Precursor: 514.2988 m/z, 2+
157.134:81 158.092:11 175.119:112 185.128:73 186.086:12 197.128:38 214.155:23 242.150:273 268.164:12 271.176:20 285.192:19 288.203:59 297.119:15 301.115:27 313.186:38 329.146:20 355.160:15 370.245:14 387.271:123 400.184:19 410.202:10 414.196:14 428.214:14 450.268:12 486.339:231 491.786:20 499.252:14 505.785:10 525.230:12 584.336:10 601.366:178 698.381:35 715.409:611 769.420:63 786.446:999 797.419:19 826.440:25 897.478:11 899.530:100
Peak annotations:
175.119: y1
288.203: y2
387.271: y3
486.339: y4
601.366: y5
715.409: y6
786.446: y7
899.530: y8
450.268: y8^2
242.150: b3
313.186: b4
158.092: y1-NH3
271.176: y2-NH3
370.245: y3-NH3
584.336: y5-NH3
698.381: y6-NH3
769.420: y7-NH3
410.202: b5-NH3
525.230: b6-NH3
214.155: a3
285.192: a4
505.785: p-NH3^2
157.134: int(AI-CO)
185.128: int(AI)
186.086: int(AN)
301.115: int(AND)
329.146: int(NDV)
400.184: int(ANDV)
414.196: int(IAND)
428.214: int(NDVV)
Peptide: GAIANDVVIR
Confidence in the match: firm, 99%
PTMs: none
Molecular formula: C44H78N14O14
Error: +0.8 ppm
Matched intensity: 95%
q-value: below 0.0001
Protein match: Outer membrane protein c (oprC, O66812)
Residues: 63-72
Organism: Aquifex aeolicus
Observed mass: 1026.583 Da
Order not shown by the fragments: G1-A2

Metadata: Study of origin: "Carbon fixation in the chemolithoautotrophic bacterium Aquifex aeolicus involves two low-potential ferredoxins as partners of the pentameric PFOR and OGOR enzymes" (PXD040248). The material is from Aquifex aeolicus. Sample details: strain: VF5; material: cells; medium: SME mineral medium with thiosulfate under H2/CO2; time: late exponential phase; extract: total protein extract (5% SDS), S-Trap digestion. The proteins underwent trypsin digestion. Instrument and fragmentation method: Q Exactive, HCD.